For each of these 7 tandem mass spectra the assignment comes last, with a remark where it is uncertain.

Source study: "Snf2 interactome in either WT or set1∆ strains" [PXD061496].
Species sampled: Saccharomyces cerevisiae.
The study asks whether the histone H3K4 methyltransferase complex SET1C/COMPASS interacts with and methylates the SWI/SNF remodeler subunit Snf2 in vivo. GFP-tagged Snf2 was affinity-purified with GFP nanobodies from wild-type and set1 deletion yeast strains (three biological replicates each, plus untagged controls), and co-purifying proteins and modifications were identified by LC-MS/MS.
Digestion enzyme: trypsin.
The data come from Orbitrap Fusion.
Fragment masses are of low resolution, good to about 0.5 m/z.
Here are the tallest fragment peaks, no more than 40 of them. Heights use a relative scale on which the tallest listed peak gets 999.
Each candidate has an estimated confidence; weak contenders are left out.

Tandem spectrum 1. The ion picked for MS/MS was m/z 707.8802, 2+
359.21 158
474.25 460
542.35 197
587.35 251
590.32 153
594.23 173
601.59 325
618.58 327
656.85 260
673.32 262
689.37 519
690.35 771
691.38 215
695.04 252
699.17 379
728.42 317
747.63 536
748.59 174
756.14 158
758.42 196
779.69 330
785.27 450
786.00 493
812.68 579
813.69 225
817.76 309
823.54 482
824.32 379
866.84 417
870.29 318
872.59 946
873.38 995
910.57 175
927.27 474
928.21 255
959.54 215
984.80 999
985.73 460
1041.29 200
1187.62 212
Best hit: NLDLD[Carbamidomethyl]SIIAEVR
Probability correct: 0.35
Other contenders: something else (prob. 0.65)
Annotation: y4 474.25 | y5 587.35 | y8 959.54 | y10 1187.62 | y10++ 594.23 | precursor-H2O++ 699.17

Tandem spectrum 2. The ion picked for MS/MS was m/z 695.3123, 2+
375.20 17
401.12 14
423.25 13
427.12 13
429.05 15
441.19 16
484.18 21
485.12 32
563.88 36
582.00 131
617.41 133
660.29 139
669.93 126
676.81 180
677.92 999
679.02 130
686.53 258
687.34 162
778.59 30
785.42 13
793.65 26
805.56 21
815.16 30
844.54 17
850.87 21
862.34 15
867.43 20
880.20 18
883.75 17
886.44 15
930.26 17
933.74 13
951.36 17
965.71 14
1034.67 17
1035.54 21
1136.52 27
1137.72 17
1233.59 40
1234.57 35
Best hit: [Carbamidomethyl]-VPTDDWDEVEK
Probability correct: 0.40
Other contenders: something else (prob. 0.60)
Annotation: y6 805.56 | y8 1035.54 | y9 1136.52 | y10 1233.59 | y10++ 617.41 | b7 886.44 | precursor-H2O++ 686.53 | y9 13C 1137.72 | y10 13C 1234.57

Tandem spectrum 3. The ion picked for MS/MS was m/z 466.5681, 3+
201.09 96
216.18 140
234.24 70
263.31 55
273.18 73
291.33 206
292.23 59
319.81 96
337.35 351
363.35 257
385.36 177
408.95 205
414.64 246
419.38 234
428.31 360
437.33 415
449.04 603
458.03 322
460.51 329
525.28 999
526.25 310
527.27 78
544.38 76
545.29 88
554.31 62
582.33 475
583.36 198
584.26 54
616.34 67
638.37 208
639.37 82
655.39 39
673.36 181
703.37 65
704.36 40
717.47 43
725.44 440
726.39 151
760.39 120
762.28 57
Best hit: SKAE[Carbamidomethyl]AESLYQSK
Probability correct: 0.30
Other contenders: [Carbamidomethyl]-SKAEAESLYQSK (prob. 0.30); SK[Carbamidomethyl]AEAESLYQSK (prob. 0.10); something else (prob. 0.30)
Too few site-determining ions to place the modification firmly.
Annotation (best match): y2 234.24 | y4 525.28 | y4++ 263.31 | y5 638.37 | y5++ 319.81 | y6 725.44 | y6++ 363.35 | b2 216.18 | b5 544.38 | b6 673.36 | b6++ 337.35 | b7 760.39 | b8++ 437.33 | precursor-H2O+++ 460.51 | y4 13C 526.25 | y5 13C 639.37 | y6 13C 726.39

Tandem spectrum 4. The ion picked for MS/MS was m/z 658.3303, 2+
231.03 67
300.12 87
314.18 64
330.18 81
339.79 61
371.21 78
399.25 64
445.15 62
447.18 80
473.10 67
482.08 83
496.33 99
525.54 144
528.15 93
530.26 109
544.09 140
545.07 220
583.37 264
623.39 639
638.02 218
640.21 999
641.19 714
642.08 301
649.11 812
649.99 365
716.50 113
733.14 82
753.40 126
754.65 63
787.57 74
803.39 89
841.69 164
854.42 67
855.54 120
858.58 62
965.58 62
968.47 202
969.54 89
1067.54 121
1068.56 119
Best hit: FTVNTGISYE[Carbamidomethyl]K
Probability correct: 0.70
Other contenders: something else (prob. 0.30)
Annotation: y3 496.33 | y4 583.37 | y6 753.40 | y7 854.42 | y8 968.47 | y9 1067.54 | y5-H2O++ 339.79 | y9-H2O++ 525.54 | b2-H2O 231.03 | b3-H2O 330.18 | b4-NH3 445.15 | b8-NH3 803.39 | b9-H2O 965.58 | precursor-H2O++ 649.11 | y8 13C 969.54

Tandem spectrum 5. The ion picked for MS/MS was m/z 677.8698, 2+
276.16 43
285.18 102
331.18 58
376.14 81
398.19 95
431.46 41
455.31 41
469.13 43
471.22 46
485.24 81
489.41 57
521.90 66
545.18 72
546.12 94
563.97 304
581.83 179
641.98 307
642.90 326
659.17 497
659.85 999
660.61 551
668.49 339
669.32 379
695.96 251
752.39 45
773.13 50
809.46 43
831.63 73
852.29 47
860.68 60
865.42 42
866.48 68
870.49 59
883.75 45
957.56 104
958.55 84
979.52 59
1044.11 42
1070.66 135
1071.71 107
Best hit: [Carbamidomethyl]-VQLSGNPILGDGK
Probability correct: 0.40
Other contenders: something else (prob. 0.60)
Annotation: y4 376.14 | y5 489.41 | y9 870.49 | y10 957.56 | y11 1070.66 | b2 285.18 | b3 398.19 | b4 485.24 | b8 866.48 | b9 979.52 | y5-H2O 471.22 | precursor-H2O++ 669.32 | y11 13C 1071.71

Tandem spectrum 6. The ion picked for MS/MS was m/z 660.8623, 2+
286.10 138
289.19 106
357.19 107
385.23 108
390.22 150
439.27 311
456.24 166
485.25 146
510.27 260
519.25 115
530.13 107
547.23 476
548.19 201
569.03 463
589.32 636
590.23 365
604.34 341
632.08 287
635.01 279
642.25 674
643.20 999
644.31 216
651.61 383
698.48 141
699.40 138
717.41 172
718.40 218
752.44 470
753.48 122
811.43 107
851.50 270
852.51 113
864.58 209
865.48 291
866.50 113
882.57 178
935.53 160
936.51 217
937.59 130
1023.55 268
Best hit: LALD[Carbamidomethyl]VEIATYR
Probability correct: 0.90
Cleavages seen: 8 of 10
Annotation: y3 439.27 | y4 510.27 | y6 752.44 | y7 851.50 | y8 1023.55 | y9++ 569.03 | y10++ 604.34 | b6 698.48 | b7 811.43 | b8 882.57 | b8-H2O 864.58 | precursor-H2O++ 651.61 | y6 13C 753.48 | y7 13C 852.51

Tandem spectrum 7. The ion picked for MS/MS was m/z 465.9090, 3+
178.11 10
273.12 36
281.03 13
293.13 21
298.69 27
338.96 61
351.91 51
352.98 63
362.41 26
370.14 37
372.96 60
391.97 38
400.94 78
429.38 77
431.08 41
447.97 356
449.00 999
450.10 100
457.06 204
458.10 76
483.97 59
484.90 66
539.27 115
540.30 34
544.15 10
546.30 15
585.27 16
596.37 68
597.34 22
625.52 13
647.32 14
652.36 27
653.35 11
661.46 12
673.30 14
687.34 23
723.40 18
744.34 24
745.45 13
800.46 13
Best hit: [Carbamidomethyl]-SKAEAEALYQTK
Probability correct: 0.25
Other contenders: SK[Carbamidomethyl]AEAEALYQTK (prob. 0.05); SKAE[Carbamidomethyl]AEALYQTK (prob. 0.05); something else (prob. 0.65)
Too few site-determining ions to place the modification firmly.
Annotation (best match): y4 539.27 | y5 652.36 | y6 723.40 | y6++ 362.41 | b2 273.12 | b6 673.30 | b7 744.34 | b7++ 372.96 | b8++ 429.38 | y4 13C 540.30 | y5 13C 653.35 | b7 13C 745.45